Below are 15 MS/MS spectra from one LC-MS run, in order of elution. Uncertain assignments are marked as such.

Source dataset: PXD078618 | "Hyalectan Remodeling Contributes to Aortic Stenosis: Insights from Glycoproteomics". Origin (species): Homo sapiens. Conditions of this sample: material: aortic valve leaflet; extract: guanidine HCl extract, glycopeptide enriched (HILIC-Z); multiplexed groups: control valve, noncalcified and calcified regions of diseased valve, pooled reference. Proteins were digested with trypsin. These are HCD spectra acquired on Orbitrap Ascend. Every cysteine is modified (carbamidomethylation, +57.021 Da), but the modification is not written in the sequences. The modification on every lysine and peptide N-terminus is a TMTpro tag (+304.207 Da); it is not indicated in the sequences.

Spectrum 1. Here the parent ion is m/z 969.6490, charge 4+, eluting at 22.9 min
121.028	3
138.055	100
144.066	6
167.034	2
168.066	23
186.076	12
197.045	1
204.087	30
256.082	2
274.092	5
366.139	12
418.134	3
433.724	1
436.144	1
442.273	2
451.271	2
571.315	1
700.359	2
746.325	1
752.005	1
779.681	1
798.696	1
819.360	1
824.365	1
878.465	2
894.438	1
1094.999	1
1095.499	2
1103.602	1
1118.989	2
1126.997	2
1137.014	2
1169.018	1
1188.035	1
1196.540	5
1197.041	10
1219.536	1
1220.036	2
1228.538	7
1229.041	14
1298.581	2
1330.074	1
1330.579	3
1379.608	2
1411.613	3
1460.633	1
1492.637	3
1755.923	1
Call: HEEGHM[+15.9949]LN[+1622.5816]CTCFGQGR [90%]
Peaks accounted for: b1 = 442.273, b2 = 571.315, b3 = 700.359, b5 = 894.438, b9-NH3 = 1411.613, oxonium HexNAc fragment = 138.055, oxonium HexNAc fragment = 144.066, oxonium HexNAc-2H2O = 168.066, oxonium HexNAc-H2O = 186.076, oxonium HexNAc = 204.087, oxonium HexHexNAc = 366.139, Y1³⁺ = 819.360, Y0²⁺ = 1126.997, Y1²⁺ = 1228.538, Y2²⁺ = 1330.074, Y1²⁺ M+1 = 1229.041

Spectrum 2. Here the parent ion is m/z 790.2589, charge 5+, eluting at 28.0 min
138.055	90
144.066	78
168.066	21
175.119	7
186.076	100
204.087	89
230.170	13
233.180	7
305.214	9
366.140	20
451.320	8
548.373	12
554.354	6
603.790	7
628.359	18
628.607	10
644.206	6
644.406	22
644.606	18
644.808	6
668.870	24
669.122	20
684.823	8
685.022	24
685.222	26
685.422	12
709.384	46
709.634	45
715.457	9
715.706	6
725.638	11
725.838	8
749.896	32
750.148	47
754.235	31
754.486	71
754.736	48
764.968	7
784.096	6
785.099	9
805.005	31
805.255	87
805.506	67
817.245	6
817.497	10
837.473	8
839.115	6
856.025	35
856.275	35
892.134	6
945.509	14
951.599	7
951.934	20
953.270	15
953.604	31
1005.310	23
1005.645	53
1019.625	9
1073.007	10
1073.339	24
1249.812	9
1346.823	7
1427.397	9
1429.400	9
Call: unknown

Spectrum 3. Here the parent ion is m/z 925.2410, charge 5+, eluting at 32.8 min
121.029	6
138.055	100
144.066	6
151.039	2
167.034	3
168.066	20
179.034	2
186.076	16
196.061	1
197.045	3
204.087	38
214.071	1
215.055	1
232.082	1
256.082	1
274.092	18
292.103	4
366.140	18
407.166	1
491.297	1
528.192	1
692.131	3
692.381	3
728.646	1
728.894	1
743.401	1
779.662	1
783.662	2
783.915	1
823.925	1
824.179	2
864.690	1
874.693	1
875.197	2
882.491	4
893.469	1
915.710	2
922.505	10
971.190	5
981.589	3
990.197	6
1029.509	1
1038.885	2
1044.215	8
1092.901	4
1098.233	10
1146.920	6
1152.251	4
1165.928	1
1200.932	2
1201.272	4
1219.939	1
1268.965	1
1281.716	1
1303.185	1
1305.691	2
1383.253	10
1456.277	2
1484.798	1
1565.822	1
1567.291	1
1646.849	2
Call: unidentified

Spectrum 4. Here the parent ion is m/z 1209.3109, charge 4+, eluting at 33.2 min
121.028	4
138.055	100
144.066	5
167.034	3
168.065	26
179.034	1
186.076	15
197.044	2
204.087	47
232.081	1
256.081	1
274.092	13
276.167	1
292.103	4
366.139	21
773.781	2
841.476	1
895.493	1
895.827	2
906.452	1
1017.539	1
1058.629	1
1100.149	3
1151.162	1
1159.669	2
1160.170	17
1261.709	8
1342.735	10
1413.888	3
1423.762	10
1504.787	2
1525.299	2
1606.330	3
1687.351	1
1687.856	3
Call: KKEDALNETR with an N-glycan of about 2718 Da, composition not settled [90%]
Peaks accounted for: y2 = 276.167, b4 = 1413.888, oxonium HexNAc fragment = 138.055, oxonium HexNAc fragment = 144.066, oxonium HexNAc-2H2O = 168.065, oxonium HexNAc-H2O = 186.076, oxonium HexNAc = 204.087, oxonium HexHexNAc = 366.139, Y1³⁺ = 773.781, Y2³⁺ = 841.476, Y3³⁺ = 895.493, Y0²⁺ = 1058.629, Y1²⁺ = 1160.170, Y2²⁺ = 1261.709, Y3²⁺ = 1342.735, Y4²⁺ = 1423.762, Y5²⁺ = 1504.787, Y3³⁺ M+1 = 895.827

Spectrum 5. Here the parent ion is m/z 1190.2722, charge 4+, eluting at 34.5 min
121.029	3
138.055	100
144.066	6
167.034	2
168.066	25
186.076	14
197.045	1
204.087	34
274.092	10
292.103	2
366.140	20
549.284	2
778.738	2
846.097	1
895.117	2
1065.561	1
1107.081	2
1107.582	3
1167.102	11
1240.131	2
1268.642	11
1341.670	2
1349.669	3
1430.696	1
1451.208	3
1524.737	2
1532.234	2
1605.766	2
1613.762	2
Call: unknown

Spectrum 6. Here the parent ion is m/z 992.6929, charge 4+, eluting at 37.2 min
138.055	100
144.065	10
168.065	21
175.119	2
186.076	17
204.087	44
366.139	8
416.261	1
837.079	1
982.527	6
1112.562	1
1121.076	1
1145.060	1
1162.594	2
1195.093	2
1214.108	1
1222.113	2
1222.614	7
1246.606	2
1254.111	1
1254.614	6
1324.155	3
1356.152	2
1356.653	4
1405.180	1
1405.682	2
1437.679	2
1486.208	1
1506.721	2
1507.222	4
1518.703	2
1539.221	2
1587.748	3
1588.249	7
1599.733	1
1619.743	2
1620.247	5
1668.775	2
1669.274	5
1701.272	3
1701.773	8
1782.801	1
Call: no peptide assigned

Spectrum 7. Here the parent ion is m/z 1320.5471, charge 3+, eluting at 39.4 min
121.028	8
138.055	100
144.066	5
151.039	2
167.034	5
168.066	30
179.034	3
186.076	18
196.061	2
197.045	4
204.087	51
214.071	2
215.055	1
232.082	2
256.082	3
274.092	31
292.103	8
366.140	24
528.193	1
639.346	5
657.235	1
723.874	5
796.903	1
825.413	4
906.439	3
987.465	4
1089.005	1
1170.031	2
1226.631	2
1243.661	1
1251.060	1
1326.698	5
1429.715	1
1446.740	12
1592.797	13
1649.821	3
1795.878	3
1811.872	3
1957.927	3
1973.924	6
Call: no peptide assigned

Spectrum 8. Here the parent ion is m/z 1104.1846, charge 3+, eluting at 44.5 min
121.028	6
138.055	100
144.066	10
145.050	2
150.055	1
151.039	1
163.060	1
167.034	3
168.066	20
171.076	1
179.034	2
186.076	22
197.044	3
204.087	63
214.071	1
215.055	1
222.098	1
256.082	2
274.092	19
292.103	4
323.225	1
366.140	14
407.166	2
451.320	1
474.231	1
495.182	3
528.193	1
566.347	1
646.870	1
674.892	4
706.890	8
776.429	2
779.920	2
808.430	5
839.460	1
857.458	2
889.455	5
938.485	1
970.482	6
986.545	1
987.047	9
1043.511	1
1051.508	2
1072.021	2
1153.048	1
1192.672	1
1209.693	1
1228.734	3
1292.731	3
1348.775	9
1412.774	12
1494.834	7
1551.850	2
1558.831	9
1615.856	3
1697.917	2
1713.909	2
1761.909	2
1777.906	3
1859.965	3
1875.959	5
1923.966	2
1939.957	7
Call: not identified

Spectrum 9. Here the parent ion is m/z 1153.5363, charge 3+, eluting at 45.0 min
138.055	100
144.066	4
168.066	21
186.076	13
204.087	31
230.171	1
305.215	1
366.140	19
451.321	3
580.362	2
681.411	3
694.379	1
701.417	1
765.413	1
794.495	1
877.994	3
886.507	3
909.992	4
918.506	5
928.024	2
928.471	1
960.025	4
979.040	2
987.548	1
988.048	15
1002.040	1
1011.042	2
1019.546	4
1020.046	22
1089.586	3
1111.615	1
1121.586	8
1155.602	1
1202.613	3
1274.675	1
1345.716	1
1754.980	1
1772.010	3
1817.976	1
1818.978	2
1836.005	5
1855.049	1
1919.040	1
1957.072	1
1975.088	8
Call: M[+15.9949]LEAYN[+1622.5816]LTEK [90%]
Peaks accounted for: y1 = 451.321, y2 = 580.362, y3 = 681.411, y4 = 794.495, b3 = 694.379, b4 = 765.413, b5 = 928.471, b7 = 1155.602, b4-CH4SO = 701.417, oxonium HexNAc fragment = 138.055, oxonium HexNAc fragment = 144.066, oxonium HexNAc-2H2O = 168.066, oxonium HexNAc-H2O = 186.076, oxonium HexNAc = 204.087, oxonium HexHexNAc = 366.140, Y0²⁺ = 918.506, Y1²⁺ = 1020.046, Y2²⁺ = 1121.586, Y3²⁺ = 1202.613, Y0 = 1836.005, intact tag = 305.215

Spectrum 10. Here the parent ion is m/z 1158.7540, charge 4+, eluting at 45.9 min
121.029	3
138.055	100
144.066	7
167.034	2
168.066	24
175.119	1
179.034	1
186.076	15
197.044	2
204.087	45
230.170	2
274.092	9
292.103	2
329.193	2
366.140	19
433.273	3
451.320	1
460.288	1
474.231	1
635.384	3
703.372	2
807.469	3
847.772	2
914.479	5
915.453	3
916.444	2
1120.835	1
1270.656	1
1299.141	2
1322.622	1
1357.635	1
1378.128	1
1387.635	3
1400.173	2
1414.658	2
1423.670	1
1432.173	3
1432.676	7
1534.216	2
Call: not identified

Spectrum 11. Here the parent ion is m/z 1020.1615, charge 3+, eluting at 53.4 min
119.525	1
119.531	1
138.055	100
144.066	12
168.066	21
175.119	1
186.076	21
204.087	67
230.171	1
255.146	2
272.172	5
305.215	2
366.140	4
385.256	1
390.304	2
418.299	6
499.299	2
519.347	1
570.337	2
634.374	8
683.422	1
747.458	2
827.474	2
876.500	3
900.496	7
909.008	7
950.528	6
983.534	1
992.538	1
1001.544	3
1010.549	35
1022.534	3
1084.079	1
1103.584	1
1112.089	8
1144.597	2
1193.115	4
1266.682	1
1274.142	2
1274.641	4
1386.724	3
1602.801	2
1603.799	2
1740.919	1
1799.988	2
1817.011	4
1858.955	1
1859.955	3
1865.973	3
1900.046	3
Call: ITDIENGSLANIPR with an N-glycan of about 1241 Da, composition not settled [90%]
Peaks accounted for: y1 = 175.119, y2 = 272.172, y3 = 385.256, y4 = 499.299, y5 = 570.337, y6 = 683.422, y8 = 827.474, b1 = 418.299, b2 = 519.347, b3 = 634.374, b4 = 747.458, b5 = 876.500, y2-NH3 = 255.146, a1 = 390.304, oxonium HexNAc fragment = 138.055, oxonium HexNAc fragment = 144.066, oxonium HexNAc-2H2O = 168.066, oxonium HexNAc-H2O = 186.076, oxonium HexNAc = 204.087, oxonium HexHexNAc = 366.140, Y0²⁺ = 909.008, Y1²⁺ = 1010.549, Y2²⁺ = 1112.089, Y3²⁺ = 1193.115, Y4²⁺ = 1274.142, Y0 = 1817.011, intact tag = 305.215, Y4²⁺ M+1 = 1274.641

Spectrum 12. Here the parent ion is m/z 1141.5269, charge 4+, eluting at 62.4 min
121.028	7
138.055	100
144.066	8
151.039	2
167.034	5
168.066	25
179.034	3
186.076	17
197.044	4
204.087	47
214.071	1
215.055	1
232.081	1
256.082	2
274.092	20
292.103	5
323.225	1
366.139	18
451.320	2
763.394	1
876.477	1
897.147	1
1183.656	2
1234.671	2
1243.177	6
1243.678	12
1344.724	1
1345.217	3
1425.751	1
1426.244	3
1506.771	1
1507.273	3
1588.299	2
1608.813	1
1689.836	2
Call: no peptide assigned

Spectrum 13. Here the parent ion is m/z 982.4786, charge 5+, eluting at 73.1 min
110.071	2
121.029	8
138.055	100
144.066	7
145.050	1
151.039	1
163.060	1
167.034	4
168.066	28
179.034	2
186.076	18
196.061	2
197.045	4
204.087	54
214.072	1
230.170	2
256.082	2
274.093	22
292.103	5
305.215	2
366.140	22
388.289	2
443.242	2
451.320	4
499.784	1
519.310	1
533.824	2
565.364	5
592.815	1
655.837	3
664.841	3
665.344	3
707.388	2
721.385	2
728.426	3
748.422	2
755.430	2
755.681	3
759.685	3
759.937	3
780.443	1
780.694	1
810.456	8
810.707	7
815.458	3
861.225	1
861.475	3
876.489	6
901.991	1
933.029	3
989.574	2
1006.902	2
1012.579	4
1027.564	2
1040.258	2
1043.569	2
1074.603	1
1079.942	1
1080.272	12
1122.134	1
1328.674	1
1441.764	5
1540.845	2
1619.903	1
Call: VDKDLQSLEDILHQVEN[+1872.6505]K [90%]
Peaks accounted for: y1 = 451.320, y2 = 565.364, b2 = 519.310, b4²⁺ = 533.824, b10²⁺ = 876.489, b11²⁺ = 933.029, b12²⁺ = 989.574, b14²⁺ = 1122.134, b14³⁺ = 748.422, b9-NH3 = 1619.903, b9-NH3²⁺ = 810.456, oxonium HexNAc fragment = 138.055, oxonium HexNAc fragment = 144.066, oxonium HexNAc-2H2O = 168.066, oxonium HexNAc-H2O = 186.076, oxonium HexNAc = 204.087, oxonium NeuAc-H2O = 274.093, oxonium NeuAc = 292.103, oxonium HexHexNAc = 366.140, Y0⁴⁺ = 759.685, Y2⁴⁺ = 861.225, Y0³⁺ = 1012.579, Y1³⁺ = 1080.272, Imm-H = 110.071, intact tag = 305.215, Y0⁴⁺ M+1 = 759.937, Y2⁴⁺ M+1 = 861.475

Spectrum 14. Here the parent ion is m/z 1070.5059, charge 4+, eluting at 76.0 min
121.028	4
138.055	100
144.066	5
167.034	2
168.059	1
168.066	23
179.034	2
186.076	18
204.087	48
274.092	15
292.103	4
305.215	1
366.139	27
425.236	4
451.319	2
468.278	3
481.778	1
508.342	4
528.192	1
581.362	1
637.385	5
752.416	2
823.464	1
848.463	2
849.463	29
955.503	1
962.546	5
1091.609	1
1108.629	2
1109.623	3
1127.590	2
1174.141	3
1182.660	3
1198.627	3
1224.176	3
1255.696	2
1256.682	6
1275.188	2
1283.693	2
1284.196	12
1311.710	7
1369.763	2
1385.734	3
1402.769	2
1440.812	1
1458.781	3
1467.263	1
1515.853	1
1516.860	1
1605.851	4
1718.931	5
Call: YLGN[+1913.6770]ATAIFFLPDEGK isolated at M+1 [90%]
Peaks accounted for: y1 = 451.319, y2 = 508.342, y3 = 637.385, y5 = 849.463, y5²⁺ = 425.236, y6 = 962.546, y6²⁺ = 481.778, y7 = 1109.623, y8 = 1256.682, y9 = 1369.763, y10 = 1440.812, b1 = 468.278, b2 = 581.362, b5 = 823.464, b8 = 1108.629, b9 = 1255.696, b10 = 1402.769, b11 = 1515.853, b8-NH3 = 1091.609, b10-NH3 = 1385.734, oxonium HexNAc fragment = 138.055, oxonium HexNAc fragment = 144.066, oxonium HexNAc-2H2O = 168.066, oxonium HexNAc-H2O = 186.076, oxonium HexNAc = 204.087, oxonium NeuAc-H2O = 274.092, oxonium NeuAc = 292.103, oxonium HexHexNAc = 366.139, oxonium Hex2HexNAc = 528.192, Y0²⁺ = 1182.660, Y1²⁺ = 1284.196, intact tag = 305.215, b11 M+1 = 1516.860

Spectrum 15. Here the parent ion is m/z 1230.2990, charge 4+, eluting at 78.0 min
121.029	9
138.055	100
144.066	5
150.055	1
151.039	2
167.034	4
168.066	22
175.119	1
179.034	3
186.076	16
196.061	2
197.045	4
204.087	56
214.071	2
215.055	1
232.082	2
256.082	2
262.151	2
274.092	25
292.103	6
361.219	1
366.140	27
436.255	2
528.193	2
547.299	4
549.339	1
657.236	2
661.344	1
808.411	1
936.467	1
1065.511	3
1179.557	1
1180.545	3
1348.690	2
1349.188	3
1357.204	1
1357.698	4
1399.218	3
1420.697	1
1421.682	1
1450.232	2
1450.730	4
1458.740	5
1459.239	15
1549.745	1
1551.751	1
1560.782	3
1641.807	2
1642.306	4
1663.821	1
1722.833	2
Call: MLN[+2204.7724]TSSLLEQLNEQFNWVSR [90%]
Peaks accounted for: y1 = 175.119, y2 = 262.151, y3 = 361.219, y4 = 547.299, y5 = 661.344, y6 = 808.411, y7 = 936.467, y8 = 1065.511, y9 = 1179.557, y11 = 1420.697, y12 = 1549.745, b1 = 436.255, b2 = 549.339, oxonium HexNAc fragment = 138.055, oxonium HexNAc fragment = 144.066, oxonium HexNAc-2H2O = 168.066, oxonium HexNAc-H2O = 186.076, oxonium HexNAc = 204.087, oxonium NeuAc-H2O = 274.092, oxonium NeuAc = 292.103, oxonium HexHexNAc = 366.140, oxonium Hex2HexNAc = 528.193, oxonium HexHexNAcNeuAc = 657.236, Y0²⁺ = 1357.204, Y1²⁺ = 1458.740, Y1²⁺ M+1 = 1459.239